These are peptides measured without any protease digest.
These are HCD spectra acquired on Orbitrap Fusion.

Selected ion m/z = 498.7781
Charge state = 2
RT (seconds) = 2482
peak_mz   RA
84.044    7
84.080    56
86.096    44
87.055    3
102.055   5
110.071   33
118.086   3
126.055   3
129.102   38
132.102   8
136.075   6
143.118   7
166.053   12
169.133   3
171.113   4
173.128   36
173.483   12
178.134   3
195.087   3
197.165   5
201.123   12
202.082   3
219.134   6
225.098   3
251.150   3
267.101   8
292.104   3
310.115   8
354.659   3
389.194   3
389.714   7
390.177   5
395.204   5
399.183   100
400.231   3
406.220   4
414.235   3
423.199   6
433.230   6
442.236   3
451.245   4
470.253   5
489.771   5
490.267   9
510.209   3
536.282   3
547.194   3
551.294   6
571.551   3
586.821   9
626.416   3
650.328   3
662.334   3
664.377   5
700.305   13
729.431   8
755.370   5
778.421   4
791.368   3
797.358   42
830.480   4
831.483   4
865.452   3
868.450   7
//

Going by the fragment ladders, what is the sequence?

Precursor: m/z 498.7781; charge: 2+; neutral mass: 995.542 Da.

y ladder (C-terminus first), start = water + proton (19.018):
y1 132.102: +113.084 = L/I
y2 219.134: +87.032 = S
y 755.370: +536.236 = a gap, not read here
y 868.450: +113.080 = L/I
Whole peptide (MH+) minus the last y ion: 128.10 = K

For the b series, read from the N-terminus and start from a proton (1.007):
b 414.235: +413.228 = a gap, not read here
b 551.294: +137.059 = H
b 664.377: +113.083 = L/I
b 778.421: +114.044 = N
b 865.452: +87.031 = S
Gap between the last b ion and the whole peptide (MH+, less water): 113.09 = L/I

Joining the ladders at b 414.235 and y 755.370: 172.05 = tentatively D + G, order unknown

What the steps support is KL<172.05>HLNSL; they leave the rest open. Any L could be I.

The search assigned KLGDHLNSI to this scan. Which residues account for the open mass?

The gap of 172.05 is GD, calculated 172.048.
Whole peptide: calculated 995.540 Da, measured 995.542.

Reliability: 99%
Peak annotations: 84.080 = imm(K-NH3), 86.096 = imm(L/I), 110.071 = imm(H), 201.123 = y2-H2O, 490.267 = precursor-NH3 2+, 132.102 = y1, 310.115 = internal-GDH, 389.714 = b7 2+, 868.450 = y8, 423.199 = internal-LGDH, 433.230 = b8 2+, 551.294 = b5, 219.134 = y2, 755.370 = y7, 664.377 = b6, 489.771 = precursor-H2O 2+, 778.421 = b7, 865.452 = b8, 414.235 = b4, 87.055 = imm(N)